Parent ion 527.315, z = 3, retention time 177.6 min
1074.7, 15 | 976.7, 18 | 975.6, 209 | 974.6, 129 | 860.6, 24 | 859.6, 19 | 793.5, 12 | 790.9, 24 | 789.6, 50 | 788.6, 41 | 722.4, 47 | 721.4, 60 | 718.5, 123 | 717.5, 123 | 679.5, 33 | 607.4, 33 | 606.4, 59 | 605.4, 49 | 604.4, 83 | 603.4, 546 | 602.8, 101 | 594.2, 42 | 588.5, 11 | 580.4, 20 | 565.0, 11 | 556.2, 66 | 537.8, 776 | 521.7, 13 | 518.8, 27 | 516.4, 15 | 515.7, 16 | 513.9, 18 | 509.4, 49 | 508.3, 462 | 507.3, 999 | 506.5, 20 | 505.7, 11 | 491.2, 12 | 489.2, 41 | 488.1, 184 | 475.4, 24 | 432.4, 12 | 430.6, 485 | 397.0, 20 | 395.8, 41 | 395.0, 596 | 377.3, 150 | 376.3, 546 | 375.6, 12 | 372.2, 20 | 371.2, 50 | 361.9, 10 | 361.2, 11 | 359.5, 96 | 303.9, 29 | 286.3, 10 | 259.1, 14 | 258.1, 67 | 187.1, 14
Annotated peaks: y1 +K(tmt) (376.3) | y2 +M (507.3) | y3 +V (606.4) | y3(2+) (303.9) | y4 +D (721.4) | b4 (717.5) | b4(2+) (359.5) | b5 +A (788.6) | b5(2+) (395.0) | b6(2+) +A (430.6) | b7 +D (974.6) | b7(2+) (488.1) | b8(2+) +V (537.8) | b9(2+) +M (602.8) | y1+i (377.3) | y2+i (508.3)
Sequences that fit:
  (tmt)-NFILAADVMK(tmt) 99%
Mods: a TMT 6/10/11-plex tag on the N-terminus and a TMT 6/10/11-plex tag on K10; Calculated mass: 1578.9209 Da; Share of listed intensity explained: 71%; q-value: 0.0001; From protein: Cleavage and polyadenylation specificity factor subunit 1 (CPSF1, Q10570); Location: 1220-1229; Measured neutral mass: 1578.923 Da; Residues the ladder does not order: N1-L4

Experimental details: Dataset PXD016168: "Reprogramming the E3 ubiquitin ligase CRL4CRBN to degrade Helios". The origin of the sample is Homo sapiens. Experimental condition: run type: fraction series; strain: Jurkat; material: cells; health: T-cell acute lymphoblastic leukemia cell line; time: 4 hours; tmt channels: vehicle (DMSO) x3, ALV1 1 µM, ALV2 1 µM; fraction: 12. Proteins were subjected to digestion with trypsin. Instrument and fragmentation method: Orbitrap Fusion Lumos, CID. The fragment scans are low resolution (about ±0.5 m/z).